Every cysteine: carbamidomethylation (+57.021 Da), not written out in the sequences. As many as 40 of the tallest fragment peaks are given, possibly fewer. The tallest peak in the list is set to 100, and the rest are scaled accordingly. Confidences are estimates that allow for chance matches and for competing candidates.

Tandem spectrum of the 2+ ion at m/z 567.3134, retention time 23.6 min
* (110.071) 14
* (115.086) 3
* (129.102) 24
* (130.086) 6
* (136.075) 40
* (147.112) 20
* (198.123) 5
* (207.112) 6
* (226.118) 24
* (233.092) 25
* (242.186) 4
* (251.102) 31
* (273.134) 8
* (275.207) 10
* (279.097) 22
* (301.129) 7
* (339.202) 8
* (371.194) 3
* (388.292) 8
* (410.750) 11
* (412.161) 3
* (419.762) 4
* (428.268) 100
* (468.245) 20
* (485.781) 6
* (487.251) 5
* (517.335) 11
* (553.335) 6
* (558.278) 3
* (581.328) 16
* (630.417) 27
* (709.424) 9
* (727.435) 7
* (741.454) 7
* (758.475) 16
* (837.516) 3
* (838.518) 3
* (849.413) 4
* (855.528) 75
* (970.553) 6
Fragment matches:
y7 2+: 428.27
y7: 855.53
imm Y: 136.08
a2: 251.10
y5: 630.42
internal PQ: 226.12
y1-H2O: 129.10
b2: 279.10
internal PQIE: 468.25
y1: 147.11
internal PQIEI: 581.33
y6: 758.48
y4: 517.34
y2: 275.21
internal PQIEIK: 709.42
y3: 388.29
internal PQI: 339.20
y6-NH3: 741.45
y8 2+: 485.78
y8: 970.55
y1-NH3: 130.09
internal PQ-CO: 198.12
internal IK: 242.19
internal QIE: 371.19
y7-H2O 13C: 838.52
y7-H2O: 837.52
Candidate peptides:
- YDPQIEIKK (99%)
Modified residues: none | Elemental formula: C52H84N12O16 | Calculated mass: 1132.6128 Da | Precursor error: -0.5 ppm | Share of listed intensity explained: 83% | Bond coverage: 8 of 8 | From protein: Peptidase family S33 (Fjoh_1717, A5FJ69) | Position in protein: 229-237 | Measured neutral mass: 1132.612 Da | Residues the ladder does not order: none

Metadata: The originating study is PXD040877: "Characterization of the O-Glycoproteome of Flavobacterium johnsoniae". The sample was sourced from Flavobacterium johnsoniae UW101. Conditions of this sample: strain: UW101; extract: SDS-PAGE gel bands, trypsin digest. The peptides come from proteins digested with trypsin. Acquired on Orbitrap Fusion Lumos.